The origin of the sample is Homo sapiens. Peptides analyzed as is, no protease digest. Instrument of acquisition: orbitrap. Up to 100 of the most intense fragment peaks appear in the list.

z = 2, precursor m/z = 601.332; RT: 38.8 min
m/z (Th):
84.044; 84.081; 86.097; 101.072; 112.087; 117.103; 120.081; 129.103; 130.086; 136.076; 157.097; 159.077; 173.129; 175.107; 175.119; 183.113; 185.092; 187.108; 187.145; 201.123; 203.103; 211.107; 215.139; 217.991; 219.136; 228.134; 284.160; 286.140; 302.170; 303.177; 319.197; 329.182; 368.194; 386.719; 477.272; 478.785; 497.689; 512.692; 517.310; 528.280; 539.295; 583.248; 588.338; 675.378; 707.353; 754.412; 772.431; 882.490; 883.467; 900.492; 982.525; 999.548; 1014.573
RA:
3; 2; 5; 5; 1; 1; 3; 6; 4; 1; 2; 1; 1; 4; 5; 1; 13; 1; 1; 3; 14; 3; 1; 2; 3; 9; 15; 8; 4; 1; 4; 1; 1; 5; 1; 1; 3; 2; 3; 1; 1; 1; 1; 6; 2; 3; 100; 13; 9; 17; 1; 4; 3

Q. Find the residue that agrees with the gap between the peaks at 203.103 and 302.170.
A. Here the gap is 99.067, a match for valine (V) with its residue mass of 99.068.

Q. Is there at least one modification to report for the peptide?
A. No modifications to list.

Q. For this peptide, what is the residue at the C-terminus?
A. Arginine [R].

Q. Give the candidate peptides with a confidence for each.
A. TTVQPSATLQR, high

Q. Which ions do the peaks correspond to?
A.
| m/z | ion |
|---|---|
| 772.431 | y(7) |
| 900.492 | y(8) |
| 284.160 | b(3)-H2O |
| 203.103 | b(2) |
| 185.092 | b(2)-H2O |
| 228.134 | int VQ |
| 883.467 | y(8)-NH3 |
| 675.378 | y(6) |
| 101.072 | imm(Q) |
| 175.119 | y(1) |
| 86.097 | imm(L/I) |
| 386.719 | y(7)++ |
| 175.107 | a(2) |
| 999.548 | y(9) |
| 302.170 | b(3) |
| 201.123 | int TV |
| 84.044 | imm(Q-NH3) |
| 517.310 | y(4) |
| 754.412 | y(7)-H2O |
| 215.139 | int TL |
| 303.177 | y(2) |
| 329.182 | int TVQ |
| 173.129 | int TV-CO |
| 112.087 | imm(R-NH3) |
| 588.338 | y(5) |
| 159.077 | int SA |
| 183.113 | int TV-H2O |
| 982.525 | y(9)-NH3 |
| 187.145 | int TL-CO |

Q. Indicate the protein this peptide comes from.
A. Transcription initiation factor TFIID subunit 4 (TAF4, O00268), residues 532 to 542.

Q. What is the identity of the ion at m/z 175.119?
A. The ion y(1) accounts for m/z 175.119: the last residue (R), charge 1+.